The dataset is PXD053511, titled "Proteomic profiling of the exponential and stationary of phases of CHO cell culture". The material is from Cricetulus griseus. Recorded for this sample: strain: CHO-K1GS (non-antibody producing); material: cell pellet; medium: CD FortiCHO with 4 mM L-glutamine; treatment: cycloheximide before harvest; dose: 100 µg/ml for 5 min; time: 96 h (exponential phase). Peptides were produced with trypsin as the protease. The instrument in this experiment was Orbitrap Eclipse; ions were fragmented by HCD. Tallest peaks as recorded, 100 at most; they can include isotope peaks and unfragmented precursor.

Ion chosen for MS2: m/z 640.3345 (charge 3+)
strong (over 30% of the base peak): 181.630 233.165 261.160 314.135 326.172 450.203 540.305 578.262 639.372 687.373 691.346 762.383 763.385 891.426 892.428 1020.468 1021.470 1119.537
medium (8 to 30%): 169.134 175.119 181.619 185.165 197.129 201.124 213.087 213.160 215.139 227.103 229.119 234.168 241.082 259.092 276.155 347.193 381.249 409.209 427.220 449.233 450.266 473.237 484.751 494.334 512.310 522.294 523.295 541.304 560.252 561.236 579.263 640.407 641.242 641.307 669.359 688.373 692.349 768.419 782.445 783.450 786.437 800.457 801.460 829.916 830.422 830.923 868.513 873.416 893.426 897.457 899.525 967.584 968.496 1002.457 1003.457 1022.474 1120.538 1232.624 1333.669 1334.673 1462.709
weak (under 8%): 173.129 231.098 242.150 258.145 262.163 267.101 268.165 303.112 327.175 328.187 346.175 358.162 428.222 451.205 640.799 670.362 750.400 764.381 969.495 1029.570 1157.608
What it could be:
  IFPVETLVEEAIQCAEK (confidence 99%)
Molecular formula: C86H139N19O28S; Explained intensity: 79%; Bond coverage: 13 of 16; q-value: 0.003; Neutral mass: 1917.982 Da; Order not fixed by the main ion series: I1-F2, P3-V4, E16-K17
What each peak is: 233.165 a2, 1020.468 y9, 762.383 y7, 691.346 y6, 578.262 y5, 891.426 y8, 326.172 internal PVE, 450.203 y4, 1021.470 y9 M+1, 639.372 internal PVETLV, 261.160 b2, 540.305 internal PVETL, 892.428 y8 M+1, 763.385 y7 M+1, 1119.537 y10, 687.373 b6, 800.457 b7, 169.134 internal PV-CO, 427.220 internal PVET, 197.129 internal PV, 561.236 y5-NH3, 782.445 b7-H2O, 1120.538 y10 M+1, 692.349 y6 M+1, 259.092 internal EE, 1002.457 y9-H2O, 830.422 y15^2 M+1, 234.168 a2 M+1, 669.359 b6-H2O, 579.263 y5 M+1, 241.082 internal EE-H2O, 1333.669 y12, 560.252 y5-H2O, 899.525 b8, 1022.474 y9 M+2, 185.165 internal LV-CO, 1462.709 y13, 229.119 internal VE, 829.916 y15^2, 801.460 b7 M+1, 276.155 y2, 347.193 y3, 541.304 internal PVETL M+1, 688.373 b6 M+1, 215.139 internal TL, 893.426 y8 M+2, 1232.624 y11, 213.160 internal LV, 1003.457 y9-H2O M+1, 873.416 y8-H2O, 830.923 y15^2 M+2, 473.237 internal FPVE, 213.087 internal ET-H2O, 783.450 b7-H2O M+1, 1334.673 y12 M+1, 201.124 internal VE-CO, 327.175 internal PVE M+1, 670.362 b6-H2O M+1, 258.145 y2-H2O, 346.175 y6^2, 451.205 y4 M+1, 262.163 b2 M+1, 231.098 internal ET, 1157.608 b10, 428.222 internal PVET M+1, 242.150 internal IQ, 303.112 internal QCA, 358.162 internal VEE